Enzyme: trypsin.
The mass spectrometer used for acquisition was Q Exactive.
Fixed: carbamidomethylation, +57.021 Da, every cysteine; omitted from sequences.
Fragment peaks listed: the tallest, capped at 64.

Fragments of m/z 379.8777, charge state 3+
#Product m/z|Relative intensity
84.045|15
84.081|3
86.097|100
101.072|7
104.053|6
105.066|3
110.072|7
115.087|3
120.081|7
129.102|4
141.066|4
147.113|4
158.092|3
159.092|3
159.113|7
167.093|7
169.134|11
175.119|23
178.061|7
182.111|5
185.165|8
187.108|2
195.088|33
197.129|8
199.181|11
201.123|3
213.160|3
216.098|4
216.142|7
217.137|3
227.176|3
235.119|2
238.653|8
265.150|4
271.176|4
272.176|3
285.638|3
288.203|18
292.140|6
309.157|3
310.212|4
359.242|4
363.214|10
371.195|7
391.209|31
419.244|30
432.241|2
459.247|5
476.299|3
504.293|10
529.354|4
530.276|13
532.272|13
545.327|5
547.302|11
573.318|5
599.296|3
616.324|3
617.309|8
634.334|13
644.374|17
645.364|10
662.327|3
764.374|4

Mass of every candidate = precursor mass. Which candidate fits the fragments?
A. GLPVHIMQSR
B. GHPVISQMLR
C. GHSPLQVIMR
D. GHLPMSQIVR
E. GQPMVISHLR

Candidate B.

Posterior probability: 99%
Assignments: 86.10: Imm-L/I; 195.09: b2; 391.21: b4; 419.24: y3; 175.12: y1; 288.20: y2; 84.05: Imm-Q-NH3; 530.28: y4-NH3; 634.33: y5; 547.30: y4; 169.13: internal PV-CO; 504.29: b5; 363.21: a4; 197.13: internal PV; 617.31: y5-NH3; 185.17: internal VI-CO; 101.07: Imm-Q; 110.07: Imm-H; 167.09: a2; 292.14: b3; 104.05: Imm-M; 573.32: b6-H2O; 271.18: y2-NH3; 216.10: internal SQ; 310.21: internal PVI; 476.30: a5; 158.09: y1-NH3; 213.16: internal VI; 616.32: y5-H2O; 201.12: internal IS; 309.16: y5-NH3++; 235.12: internal HP